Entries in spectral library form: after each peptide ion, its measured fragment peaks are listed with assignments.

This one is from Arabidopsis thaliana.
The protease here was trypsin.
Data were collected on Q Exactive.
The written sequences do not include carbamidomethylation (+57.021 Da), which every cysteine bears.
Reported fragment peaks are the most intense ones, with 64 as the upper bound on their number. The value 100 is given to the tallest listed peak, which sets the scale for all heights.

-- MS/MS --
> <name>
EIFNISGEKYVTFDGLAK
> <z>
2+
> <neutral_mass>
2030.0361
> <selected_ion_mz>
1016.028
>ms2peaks
262.1107(10), 375.2120(5), 389.1822(21), 441.2179(5), 504.2513(10) = b4, 511.8211(4), 603.8043(7), 617.3287(4) = b5,
650.3558(9) = y6, 664.3423(4) = y12^2, 707.8687(7) = y13^2, 751.3987(13) = y7, 764.3915(9) = y14^2, 821.9236(5), 850.4670(10) = y8, 894.9606(20) = y16^2,
901.5084(4), 1007.0180(17) = prec-18^2, 1027.4645(9), 1102.5165(6), 1141.6283(14) = y10, 1198.5739(8), 1280.6362(10) = b11, 1327.6908(16) = y12,
1414.7250(100) = y13, 1431.2289(9), 1527.8170(16) = y14, 1643.8033(16) = b14
Confidence in the match: high

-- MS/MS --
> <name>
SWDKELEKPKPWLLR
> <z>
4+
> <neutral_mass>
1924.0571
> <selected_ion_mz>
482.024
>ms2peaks
460.5182(18), 512.9893(26) = y12^3, 519.3334(21) = y8^2, 551.6539(50), 557.8143(21), 613.3409(19) = y14^3, 640.4033(32) = y10^2, 684.4282(100) = y5,
704.9232(88) = y11^2, 909.5690(44) = y7, 1313.7430(40), 1503.5284(47)
Confidence in the match: high